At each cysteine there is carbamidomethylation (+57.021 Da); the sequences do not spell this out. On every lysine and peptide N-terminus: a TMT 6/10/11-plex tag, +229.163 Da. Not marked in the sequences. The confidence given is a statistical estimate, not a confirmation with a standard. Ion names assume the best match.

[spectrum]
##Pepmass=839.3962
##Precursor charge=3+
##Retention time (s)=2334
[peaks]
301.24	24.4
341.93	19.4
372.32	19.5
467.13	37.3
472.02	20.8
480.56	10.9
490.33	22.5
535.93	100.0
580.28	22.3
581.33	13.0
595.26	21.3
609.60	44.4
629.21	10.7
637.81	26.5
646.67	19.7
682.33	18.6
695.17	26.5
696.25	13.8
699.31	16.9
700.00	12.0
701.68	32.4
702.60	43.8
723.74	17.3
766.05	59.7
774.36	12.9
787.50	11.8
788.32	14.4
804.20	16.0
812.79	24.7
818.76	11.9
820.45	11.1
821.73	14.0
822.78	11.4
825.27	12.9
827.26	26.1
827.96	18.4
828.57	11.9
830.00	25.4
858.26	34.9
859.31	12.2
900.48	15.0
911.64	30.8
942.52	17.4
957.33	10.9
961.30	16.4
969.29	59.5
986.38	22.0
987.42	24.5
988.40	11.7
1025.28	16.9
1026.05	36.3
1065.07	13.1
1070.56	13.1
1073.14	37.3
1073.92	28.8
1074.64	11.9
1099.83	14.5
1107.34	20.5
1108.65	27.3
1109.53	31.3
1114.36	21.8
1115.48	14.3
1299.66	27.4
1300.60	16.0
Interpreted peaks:
ion	m/z
y3 +YER	467.13
y4 +I	580.28
y5 +D	695.17
y6 +Y	858.26
y7 +Q	986.38
y8 +Q	1114.36
y10 +GQ	1299.66
y11^2 +F	723.74
y12^2 +Q	788.32
b4	682.33
b4^2	341.93
b6 +ME	942.52
b7 +Q	1070.56
b7^2	535.93
b8^2 +F	609.60
b9^2 +G	637.81
b10^2 +Q	701.68
b11^2 +Q	766.05
b12^2 +Q	830.00
b13^2 +Y	911.64
b14^2 +D	969.29
b15^2 +I	1025.28
b16^2 +Y	1107.34
y5 M+1	696.25
y6 M+1	859.31
y8 M+1	1115.48
y10 M+1	1300.60
Putative IDs: {"TVHDMEQFGQQQYDIYER": "99%"}
Calculated mass: 2515.1641 Da; Mass error: +1.1 ppm; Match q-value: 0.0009; Taxon: Homo sapiens; Measured neutral mass: 2515.167 Da; Order not fixed by the main ion series: T1-D4, M5-E6, E17-R18

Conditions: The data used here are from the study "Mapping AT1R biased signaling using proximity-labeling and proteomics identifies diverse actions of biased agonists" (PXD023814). Organism(s): Homo sapiens. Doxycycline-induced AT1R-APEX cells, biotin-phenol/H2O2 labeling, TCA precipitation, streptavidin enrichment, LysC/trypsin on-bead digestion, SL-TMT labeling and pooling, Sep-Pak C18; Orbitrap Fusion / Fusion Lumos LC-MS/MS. Conditions of this sample: material: cells (streptavidin-enriched proximity-labeled proteins); genotype: doxycycline-inducible AT1R-APEX overexpression; extract: biotin-streptavidin enrichment; method: TMT multiplexed labeling, Orbitrap. Cleaved with trypsin. Fragmentation by CID. The fragment scans are low resolution (about ±0.5 m/z).